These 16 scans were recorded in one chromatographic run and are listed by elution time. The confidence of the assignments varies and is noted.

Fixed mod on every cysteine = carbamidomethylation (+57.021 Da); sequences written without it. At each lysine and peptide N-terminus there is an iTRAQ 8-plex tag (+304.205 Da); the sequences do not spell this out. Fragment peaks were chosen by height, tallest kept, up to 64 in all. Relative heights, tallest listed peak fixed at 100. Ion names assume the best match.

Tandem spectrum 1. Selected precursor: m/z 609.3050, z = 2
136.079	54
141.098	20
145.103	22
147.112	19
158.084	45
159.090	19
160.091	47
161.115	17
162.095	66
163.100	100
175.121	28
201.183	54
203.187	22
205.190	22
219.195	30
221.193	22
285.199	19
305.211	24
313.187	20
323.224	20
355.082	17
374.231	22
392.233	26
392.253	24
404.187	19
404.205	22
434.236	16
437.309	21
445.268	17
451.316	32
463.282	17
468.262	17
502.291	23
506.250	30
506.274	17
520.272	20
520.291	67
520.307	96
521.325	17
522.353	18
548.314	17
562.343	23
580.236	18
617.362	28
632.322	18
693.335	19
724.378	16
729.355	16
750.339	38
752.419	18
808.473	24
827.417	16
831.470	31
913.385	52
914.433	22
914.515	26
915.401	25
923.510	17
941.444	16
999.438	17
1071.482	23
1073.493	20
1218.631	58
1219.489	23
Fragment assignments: y1 +R 175.121, y4 +NMC 580.236, y6 +GL 750.339, b4 752.419, tag ion 305.211
Candidate sequences: {"YGLNMCR": "90%"}

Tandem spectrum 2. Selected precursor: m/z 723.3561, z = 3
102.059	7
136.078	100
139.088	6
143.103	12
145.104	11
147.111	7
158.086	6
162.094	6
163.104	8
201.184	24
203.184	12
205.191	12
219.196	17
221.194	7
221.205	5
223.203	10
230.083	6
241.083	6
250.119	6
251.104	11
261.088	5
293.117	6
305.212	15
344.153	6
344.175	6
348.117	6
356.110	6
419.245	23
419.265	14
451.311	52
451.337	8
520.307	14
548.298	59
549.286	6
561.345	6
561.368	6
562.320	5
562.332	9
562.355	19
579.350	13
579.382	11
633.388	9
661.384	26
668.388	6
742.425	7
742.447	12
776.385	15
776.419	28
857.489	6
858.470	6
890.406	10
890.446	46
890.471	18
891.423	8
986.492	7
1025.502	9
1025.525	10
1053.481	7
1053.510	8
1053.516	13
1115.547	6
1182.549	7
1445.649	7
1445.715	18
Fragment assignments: y1 +K 451.311, y2 +Q 579.382, y3 +Y 742.447, y5 +ED 986.492, y6 +E 1115.547, b2 +NE 548.298, b3 +I 661.384, b4 +D 776.419, b5 +N 890.446, b6 +Y 1053.516, b7 +E 1182.549, y2-H2O 561.368, y2-NH3 562.355, a2 520.307, a3 633.388, a6 1025.525, imm Y 136.078, tag ion 305.212
Candidate sequences: {"NEIDNYEEDYQK": "99%"}

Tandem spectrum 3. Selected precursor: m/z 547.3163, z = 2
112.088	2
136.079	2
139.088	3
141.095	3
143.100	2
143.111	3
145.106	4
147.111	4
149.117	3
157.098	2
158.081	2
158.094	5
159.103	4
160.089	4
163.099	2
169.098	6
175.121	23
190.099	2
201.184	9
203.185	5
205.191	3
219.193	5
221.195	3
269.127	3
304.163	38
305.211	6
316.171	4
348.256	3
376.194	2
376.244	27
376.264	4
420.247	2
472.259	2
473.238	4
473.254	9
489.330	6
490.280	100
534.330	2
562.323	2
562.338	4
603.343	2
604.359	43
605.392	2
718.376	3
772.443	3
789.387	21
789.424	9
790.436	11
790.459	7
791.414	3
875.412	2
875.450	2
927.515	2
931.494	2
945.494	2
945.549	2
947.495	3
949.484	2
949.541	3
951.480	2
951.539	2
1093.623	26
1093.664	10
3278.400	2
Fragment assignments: y1 +R 175.121, y4 +PAF 490.280, y6 +LD 718.376, b1 +A 376.244, b2 +L 489.330, b3 +D 604.359, b5 +PA 772.443, y1-NH3 158.094, y3-NH3 376.194, y4-NH3 473.254, a1 348.256, parent 1093.623, tag ion 305.211
Candidate sequences: {"ALDPAFR": "90%"}

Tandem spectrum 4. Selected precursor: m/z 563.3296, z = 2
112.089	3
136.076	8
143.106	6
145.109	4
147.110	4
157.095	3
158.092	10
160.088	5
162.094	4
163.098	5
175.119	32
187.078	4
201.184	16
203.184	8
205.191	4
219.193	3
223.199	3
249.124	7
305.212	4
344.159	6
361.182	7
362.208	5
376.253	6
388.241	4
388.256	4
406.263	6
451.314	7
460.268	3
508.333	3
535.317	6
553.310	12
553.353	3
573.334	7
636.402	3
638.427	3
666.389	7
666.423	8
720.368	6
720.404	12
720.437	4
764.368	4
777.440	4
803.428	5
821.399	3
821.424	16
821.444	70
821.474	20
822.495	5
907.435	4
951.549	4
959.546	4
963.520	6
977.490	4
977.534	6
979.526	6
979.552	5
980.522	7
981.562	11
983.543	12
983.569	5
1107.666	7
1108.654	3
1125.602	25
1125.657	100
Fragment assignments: y1 +R 175.119, y3 +GE 361.182, y5 +LV 573.334, y6 +F 720.404, b1 +T 406.263, b3 +FL 666.423, b5 +VG 822.495, b6 +E 951.549, y1-NH3 158.092, y3-NH3 344.159, b2-H2O 535.317, a3 638.427, parent 1125.657, tag ion 305.212
Candidate sequences: {"TFLVGER": "99%"}

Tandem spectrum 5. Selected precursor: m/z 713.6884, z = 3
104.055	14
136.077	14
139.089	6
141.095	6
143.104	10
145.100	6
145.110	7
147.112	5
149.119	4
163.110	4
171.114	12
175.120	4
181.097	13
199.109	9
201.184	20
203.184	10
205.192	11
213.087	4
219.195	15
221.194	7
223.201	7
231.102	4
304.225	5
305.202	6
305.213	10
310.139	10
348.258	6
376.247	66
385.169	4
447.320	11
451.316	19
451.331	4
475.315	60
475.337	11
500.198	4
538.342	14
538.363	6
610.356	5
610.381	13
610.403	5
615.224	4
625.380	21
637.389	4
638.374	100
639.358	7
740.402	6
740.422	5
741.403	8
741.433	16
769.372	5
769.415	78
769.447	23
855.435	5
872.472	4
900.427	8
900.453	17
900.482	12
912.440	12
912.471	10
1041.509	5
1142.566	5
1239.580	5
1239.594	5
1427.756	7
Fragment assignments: y1 +K 451.316, y2 +S 538.342, y3 +S 625.380, y4 +D 740.402, y5 +D 855.435, y6 +G 912.471, y7 +E 1041.509, y8 +T 1142.566, y9 +P 1239.594, b1 +A 376.247, b2 +V 475.315, b3 +Y 638.374, b4 +M 769.415, b5 +M 900.453, a1 348.258, a2 447.320, a3 610.381, int PTEG 385.169, int PTEGD 500.198, int PTEGDD 615.224, imm M 104.055, imm Y 136.077, tag ion 305.213
Candidate sequences: {"AVYMMPTEGDDSSK": "99%"}

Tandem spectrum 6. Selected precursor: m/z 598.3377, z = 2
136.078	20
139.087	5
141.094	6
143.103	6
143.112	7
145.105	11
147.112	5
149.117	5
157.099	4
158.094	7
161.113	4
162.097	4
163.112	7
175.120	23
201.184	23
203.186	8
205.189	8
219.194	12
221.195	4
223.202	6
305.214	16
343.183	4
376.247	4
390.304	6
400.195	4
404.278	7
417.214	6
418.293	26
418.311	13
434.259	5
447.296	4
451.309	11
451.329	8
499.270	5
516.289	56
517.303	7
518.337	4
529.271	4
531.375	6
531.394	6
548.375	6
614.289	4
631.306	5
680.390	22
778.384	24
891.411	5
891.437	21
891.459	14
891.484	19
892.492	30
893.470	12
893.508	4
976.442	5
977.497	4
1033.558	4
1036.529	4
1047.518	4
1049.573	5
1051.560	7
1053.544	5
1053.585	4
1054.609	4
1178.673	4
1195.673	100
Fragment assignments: y1 +R 175.120, y4 +GGQ 417.214, y5 +V 516.289, y6 +D 631.306, y7 +F 778.384, b1 +L 418.293, b3 +FD 680.390, b6 +VGG 893.508, y1-NH3 158.094, y4-NH3 400.195, y5-NH3 499.270, y6-NH3 614.289, a1 390.304, parent 1195.673, tag ion 305.214
Candidate sequences: {"LFDVGGQR": "99%"}

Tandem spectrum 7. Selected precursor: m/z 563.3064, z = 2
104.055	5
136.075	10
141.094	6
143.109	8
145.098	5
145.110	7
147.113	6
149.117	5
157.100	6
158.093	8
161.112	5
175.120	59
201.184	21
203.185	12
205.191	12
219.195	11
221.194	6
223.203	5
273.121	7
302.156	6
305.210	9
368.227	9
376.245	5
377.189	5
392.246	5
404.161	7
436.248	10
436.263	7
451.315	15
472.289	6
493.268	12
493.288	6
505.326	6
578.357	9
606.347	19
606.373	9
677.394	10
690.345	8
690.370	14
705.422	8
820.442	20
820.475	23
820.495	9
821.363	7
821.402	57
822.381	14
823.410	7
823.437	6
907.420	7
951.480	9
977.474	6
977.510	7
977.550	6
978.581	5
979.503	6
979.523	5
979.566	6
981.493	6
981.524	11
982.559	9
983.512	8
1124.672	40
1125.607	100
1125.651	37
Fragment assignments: y1 +R 175.120, y6 690.370, b1 +M 436.248, b2 +G 493.268, b3 +L 606.347, b4 +V 705.422, b6 +MD 951.480, y1-NH3 158.093, y2-NH3 273.121, y3-NH3 404.161, a3 578.357, imm M 104.055, tag ion 305.210
Candidate sequences: {"MGLVMDR": "98%"}

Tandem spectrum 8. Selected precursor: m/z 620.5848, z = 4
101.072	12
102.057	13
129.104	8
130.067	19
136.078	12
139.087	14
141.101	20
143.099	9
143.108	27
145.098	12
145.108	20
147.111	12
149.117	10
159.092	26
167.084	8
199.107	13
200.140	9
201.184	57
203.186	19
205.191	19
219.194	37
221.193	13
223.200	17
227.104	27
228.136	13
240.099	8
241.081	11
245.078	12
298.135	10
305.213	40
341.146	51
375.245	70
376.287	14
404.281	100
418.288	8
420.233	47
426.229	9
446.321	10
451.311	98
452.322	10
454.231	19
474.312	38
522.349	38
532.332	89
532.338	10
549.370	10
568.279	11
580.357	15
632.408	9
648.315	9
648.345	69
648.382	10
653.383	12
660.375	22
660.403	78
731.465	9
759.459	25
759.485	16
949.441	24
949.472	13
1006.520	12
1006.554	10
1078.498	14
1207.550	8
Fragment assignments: y1 +K 451.311, y2 +E 580.357, y6 1006.520, b1 +V 404.281, b2 +Q 532.338, b3 +Q 660.403, b4 +V 759.459, a1 376.287, a3 632.408, a4 731.465, int PAE 298.135, int PEN 341.146, tag ion 305.213
Candidate sequences: {"VQQVPENINFPAEEEK": "90%"}

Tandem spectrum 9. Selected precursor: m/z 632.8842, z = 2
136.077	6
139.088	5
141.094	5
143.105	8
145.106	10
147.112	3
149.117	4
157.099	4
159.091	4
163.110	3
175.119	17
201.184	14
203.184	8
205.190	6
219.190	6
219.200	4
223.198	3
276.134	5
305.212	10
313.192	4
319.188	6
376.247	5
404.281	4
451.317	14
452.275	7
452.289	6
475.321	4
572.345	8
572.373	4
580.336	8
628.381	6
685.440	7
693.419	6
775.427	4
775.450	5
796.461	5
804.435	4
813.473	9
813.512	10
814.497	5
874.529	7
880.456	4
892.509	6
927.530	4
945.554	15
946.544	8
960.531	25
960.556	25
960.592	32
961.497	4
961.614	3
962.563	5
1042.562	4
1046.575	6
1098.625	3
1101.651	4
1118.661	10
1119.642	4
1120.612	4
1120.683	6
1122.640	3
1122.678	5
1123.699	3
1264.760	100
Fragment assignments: y1 +R 175.119, y5 572.345, y6 +I 685.440, y7 +Q 813.473, b1 +F 452.275, b2 +Q 580.336, b3 +I 693.419, b5 +AQ 892.509, y7-NH3 796.461, parent 1264.760, tag ion 305.212
Candidate sequences: {"FQIAQVVR": "90%"}

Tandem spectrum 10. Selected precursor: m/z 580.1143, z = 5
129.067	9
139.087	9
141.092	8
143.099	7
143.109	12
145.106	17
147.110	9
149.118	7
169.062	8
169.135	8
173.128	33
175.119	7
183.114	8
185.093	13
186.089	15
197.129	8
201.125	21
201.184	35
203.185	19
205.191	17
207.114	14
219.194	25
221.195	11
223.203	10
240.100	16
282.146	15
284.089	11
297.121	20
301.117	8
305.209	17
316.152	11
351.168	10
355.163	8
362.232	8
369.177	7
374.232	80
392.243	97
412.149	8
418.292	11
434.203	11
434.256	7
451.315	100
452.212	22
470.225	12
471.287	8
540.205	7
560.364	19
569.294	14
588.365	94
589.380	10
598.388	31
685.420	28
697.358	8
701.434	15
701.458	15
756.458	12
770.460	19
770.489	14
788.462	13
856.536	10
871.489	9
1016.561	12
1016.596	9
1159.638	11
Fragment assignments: y1 +K 451.315, y2 +F 598.388, y3 +S 685.420, y4 +A 756.458, y5 +D 871.489, b1 +S 392.243, b3 +PV 588.365, b4 +I 701.458, b7 +SID 1016.596, b2-H2O 471.287, b5-H2O 770.460, a3 560.364, int PPS 282.146, int GQD 301.117, int SID 316.152, int PPSS 369.177, int PPSST 470.225, int PPSSTV 569.294
Candidate sequences: {"SPVISIDPPSSTVQQGQDASFK": "90%"}

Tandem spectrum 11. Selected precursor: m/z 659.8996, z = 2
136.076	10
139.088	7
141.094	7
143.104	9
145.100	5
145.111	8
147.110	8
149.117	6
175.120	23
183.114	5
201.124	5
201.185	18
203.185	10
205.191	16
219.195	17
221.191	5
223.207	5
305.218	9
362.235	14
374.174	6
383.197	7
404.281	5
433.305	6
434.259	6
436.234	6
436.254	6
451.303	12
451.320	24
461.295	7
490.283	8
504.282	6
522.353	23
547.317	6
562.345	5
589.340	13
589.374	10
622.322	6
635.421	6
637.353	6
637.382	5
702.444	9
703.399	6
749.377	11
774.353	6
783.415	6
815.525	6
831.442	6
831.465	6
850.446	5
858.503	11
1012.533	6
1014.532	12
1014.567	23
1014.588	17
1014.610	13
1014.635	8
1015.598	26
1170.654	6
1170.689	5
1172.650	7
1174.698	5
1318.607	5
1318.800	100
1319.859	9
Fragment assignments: y1 +R 175.120, y4 +LSE 504.282, y7 +QLL 858.503, b1 +G 362.235, b2 +V 461.295, b4 +QL 702.444, b5 +L 815.525, y3-NH3 374.174, a2 433.305, parent 1318.800
Candidate sequences: {"GVQLLLSER": "90%"}

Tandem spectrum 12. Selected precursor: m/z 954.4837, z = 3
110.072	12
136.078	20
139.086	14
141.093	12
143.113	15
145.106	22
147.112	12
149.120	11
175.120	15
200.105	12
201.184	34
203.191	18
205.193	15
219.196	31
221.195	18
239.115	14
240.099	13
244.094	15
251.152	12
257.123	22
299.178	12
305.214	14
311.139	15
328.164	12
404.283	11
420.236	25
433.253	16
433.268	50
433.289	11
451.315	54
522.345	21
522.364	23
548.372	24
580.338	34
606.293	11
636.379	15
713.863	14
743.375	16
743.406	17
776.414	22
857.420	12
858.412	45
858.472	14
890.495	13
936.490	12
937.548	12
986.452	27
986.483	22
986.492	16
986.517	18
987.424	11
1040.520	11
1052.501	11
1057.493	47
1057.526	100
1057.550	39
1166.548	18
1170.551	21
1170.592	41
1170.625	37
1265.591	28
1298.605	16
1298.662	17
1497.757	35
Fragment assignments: y1 +K 451.315, y2 +A 522.364, y6 936.490, y8 +DD 1166.548, b1 +Q 433.268, b2 +F 580.338, b3 +Y 743.406, b5 +DQ 986.492, b6 +A 1057.526, b7 +L 1170.625, b8 +Q 1298.662, b10 +QA 1497.757, imm Y 136.078, tag ion 305.214
Candidate sequences: {"QFYDQALQQAVVDDDANNAK": "99%"}

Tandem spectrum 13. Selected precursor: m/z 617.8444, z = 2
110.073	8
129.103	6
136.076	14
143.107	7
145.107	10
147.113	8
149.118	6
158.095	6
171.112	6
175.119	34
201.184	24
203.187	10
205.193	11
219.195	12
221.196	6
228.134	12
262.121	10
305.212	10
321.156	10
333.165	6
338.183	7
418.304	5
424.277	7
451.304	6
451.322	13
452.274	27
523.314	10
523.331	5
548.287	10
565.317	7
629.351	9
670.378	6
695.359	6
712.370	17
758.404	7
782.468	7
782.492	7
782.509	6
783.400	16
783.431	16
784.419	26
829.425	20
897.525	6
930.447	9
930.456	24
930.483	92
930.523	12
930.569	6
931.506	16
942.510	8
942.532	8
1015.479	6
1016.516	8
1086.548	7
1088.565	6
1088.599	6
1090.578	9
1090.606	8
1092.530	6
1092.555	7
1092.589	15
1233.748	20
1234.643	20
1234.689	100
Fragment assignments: y1 +R 175.119, y2 +Y 338.183, y4 +NL 565.317, y5 +F 712.370, y6 +A 783.400, b1 +F 452.274, b2 +A 523.314, b3 +F 670.378, b4 +N 784.419, b5 +L 897.525, y1-NH3 158.095, y2-NH3 321.156, y4-NH3 548.287, y5-NH3 695.359, a1 424.277, imm Y 136.076, tag ion 305.212
Candidate sequences: {"FAFNLYR": "99%"}

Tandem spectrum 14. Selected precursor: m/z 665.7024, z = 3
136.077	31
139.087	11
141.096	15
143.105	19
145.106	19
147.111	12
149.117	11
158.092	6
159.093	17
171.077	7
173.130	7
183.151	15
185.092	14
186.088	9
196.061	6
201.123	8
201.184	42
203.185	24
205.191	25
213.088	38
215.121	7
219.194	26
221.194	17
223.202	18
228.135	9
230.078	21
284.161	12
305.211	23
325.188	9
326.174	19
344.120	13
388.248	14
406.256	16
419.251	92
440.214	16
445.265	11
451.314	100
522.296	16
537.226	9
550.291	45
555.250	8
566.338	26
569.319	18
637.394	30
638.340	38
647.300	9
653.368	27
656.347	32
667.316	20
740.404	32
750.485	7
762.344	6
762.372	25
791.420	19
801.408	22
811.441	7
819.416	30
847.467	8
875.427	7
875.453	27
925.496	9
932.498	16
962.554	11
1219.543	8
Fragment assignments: y1 +K 451.314, y2 +W 637.394, y3 +L 750.485, y5 +PD 962.554, b1 +T 406.256, b2 +Y 569.319, b3 +S 656.347, b4 +Y 819.416, b5 +L 932.498, b3-H2O 638.340, b4-H2O 801.408, a4 791.420, imm Y 136.077, imm W 159.093, tag ion 305.211
Candidate sequences: {"TYSYLTPDLWK": "99%"}
Further peaks fit a co-eluting peptide: NMDPLNDNVTSLLNASSDK (4+, m/z 664.84): b2 550.291, y2 566.338, y3 653.368, y4 740.404, b4 762.372, y5 811.441, b5 875.453

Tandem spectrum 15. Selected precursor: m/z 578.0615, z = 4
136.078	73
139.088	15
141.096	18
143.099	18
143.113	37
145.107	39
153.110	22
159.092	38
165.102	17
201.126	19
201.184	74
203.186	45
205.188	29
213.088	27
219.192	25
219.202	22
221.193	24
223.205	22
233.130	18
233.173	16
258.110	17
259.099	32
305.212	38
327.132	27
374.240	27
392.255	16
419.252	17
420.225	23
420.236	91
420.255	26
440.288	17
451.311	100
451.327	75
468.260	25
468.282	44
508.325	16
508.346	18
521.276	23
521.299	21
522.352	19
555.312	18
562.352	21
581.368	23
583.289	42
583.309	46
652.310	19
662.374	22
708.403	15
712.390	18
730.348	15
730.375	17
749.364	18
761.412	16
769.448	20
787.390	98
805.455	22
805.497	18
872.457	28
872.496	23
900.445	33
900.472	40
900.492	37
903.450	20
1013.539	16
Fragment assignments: y1 +K 451.311, b1 +D 420.236, b2 +Y 583.309, b3 +F 730.375, b4 +G 787.390, b5 +L 900.472, y2-NH3 562.352, a2 555.312, int LLF 374.240, imm Y 136.078, tag ion 305.212
Candidate sequences: {"DYFGLLFQESPEQK": "90%"}

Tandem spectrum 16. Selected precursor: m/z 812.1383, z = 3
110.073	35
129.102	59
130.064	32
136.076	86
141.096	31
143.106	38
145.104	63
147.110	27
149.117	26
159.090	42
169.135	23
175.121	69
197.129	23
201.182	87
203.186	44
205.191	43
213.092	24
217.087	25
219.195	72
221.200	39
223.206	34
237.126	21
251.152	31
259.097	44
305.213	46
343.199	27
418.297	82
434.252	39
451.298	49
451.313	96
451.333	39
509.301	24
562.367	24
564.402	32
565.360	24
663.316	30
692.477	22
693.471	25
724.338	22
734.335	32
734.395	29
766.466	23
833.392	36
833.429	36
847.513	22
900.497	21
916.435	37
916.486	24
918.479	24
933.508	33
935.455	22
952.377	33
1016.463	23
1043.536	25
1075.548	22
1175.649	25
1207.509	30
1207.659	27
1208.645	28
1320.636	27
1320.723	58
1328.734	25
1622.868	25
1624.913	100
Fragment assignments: y1 +K 451.313, b1 +E 434.252, b3 +ND 663.316, b5 +AV 833.429, b6-H2O 916.486, tag ion 305.213
Candidate sequences: {"ENDAVTIQVLNQLIQK": "55%"}

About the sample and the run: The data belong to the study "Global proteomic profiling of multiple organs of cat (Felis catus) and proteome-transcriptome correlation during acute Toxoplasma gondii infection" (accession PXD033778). Sample from Felis catus. Experimental condition: time: 7 days post-infection. The proteins underwent trypsin digestion. Which instrument? TripleTOF 5600.